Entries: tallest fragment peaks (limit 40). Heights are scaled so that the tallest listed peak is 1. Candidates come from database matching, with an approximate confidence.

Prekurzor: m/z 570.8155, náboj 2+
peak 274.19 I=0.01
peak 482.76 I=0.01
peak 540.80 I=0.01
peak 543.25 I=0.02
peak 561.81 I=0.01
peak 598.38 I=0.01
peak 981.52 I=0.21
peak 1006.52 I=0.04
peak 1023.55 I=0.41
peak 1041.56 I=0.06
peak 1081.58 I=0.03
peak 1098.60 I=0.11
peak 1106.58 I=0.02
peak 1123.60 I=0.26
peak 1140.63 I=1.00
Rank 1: REQEPARRV, probability 0.90
Mods: none; Theoretical neutral mass: 1139.6160 Da; Matched intensity: 68%; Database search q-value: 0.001; Protein's organism: Homo sapiens; Order not fixed by the main ion series: R1-E4, P5-R7
Assigned peaks:
mz,ion
274.19,y2
543.25,b4
561.81,parent-H2O 2+
598.38,y5
1006.52,b8-NH3
1023.55,b8
1140.63,parent

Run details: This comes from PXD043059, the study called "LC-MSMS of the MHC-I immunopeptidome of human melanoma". Sample species: Homo sapiens. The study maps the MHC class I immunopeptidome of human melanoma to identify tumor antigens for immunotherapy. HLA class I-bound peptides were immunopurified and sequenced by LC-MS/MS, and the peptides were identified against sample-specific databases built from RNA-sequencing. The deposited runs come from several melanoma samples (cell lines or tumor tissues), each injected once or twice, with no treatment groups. Sample conditions: extract: MHC class I immunoprecipitated peptides. These are peptides measured without any protease digest. Analysis was carried out on orbitrap.